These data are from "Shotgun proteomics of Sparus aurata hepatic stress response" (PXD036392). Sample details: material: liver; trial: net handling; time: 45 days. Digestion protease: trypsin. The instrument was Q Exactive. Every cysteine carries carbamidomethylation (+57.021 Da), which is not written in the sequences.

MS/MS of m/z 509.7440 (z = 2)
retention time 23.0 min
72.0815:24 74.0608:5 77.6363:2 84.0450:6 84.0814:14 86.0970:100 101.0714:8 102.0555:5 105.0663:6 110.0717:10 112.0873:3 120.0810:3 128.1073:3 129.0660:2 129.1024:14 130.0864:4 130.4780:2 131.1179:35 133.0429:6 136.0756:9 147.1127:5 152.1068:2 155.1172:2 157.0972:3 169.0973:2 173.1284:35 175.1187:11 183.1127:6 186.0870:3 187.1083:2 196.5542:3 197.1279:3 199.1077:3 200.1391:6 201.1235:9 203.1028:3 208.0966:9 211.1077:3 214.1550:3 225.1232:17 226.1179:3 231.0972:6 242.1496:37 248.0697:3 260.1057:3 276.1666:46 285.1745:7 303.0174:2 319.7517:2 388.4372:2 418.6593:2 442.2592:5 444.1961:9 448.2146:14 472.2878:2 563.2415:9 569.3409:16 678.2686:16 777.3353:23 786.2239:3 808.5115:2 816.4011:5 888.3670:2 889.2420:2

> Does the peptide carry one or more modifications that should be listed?
No, none.

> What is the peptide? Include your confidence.
* LQVDDGDTR, firm, 99%

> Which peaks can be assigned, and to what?
72.08,V immonium
74.06,T immonium
84.05,Q-NH3 immonium
86.10,L/I immonium
101.07,Q immonium
112.09,R-NH3 immonium
175.12,y1
214.16,a2
225.12,b2-NH3
242.15,b2
276.17,y2
444.20,y8-H2O^2
448.21,y4
563.24,y5
678.27,y6
777.34,y7
888.37,y8-NH3

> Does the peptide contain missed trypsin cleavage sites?
Missed sites: 0.

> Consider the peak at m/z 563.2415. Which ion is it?
The peak at m/z 563.2415 is y5: the last 5 residues (DGDTR), charge 1+.

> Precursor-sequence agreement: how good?
The theoretical value, m/z 509.7436, yields a relative error of +0.7 ppm.